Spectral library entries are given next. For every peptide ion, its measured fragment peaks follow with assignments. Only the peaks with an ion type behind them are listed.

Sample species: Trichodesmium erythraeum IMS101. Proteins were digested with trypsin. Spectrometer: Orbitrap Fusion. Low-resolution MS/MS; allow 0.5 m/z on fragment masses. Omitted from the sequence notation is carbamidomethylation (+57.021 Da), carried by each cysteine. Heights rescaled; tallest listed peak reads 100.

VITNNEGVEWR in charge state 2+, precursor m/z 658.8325
158.1:23 = y1-NH3
175.1:33 = y1
185.1:50 = a2
213.2:17 = b2
314.2:19 = b3
343.1:17 = y2-H2O
361.1:36 = y2
490.1:17 = y3
514.2:20 = a5
646.3:67 = y5
647.3:20 = y5 isotope
775.3:26 = y6
889.4:39 = y7
890.3:16 = y7 isotope
1003.3:35 = y8
1087.5:25 = y9-NH3
1104.4:100 = y9
1105.4:69 = y9 isotope
Probability: 99%

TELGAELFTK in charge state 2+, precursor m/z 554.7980
129.1:17 = y1-H2O
203.2:100 = a2
213.2:25 = b2-H2O
231.1:94 = b2
248.2:14 = y2
395.3:34 = y3
508.3:29 = y4
637.3:15 = y5
708.4:14 = y6
765.4:83 = y7
766.4:37 = y7 isotope
878.5:61 = y8
879.5:34 = y8 isotope
Probability: 99%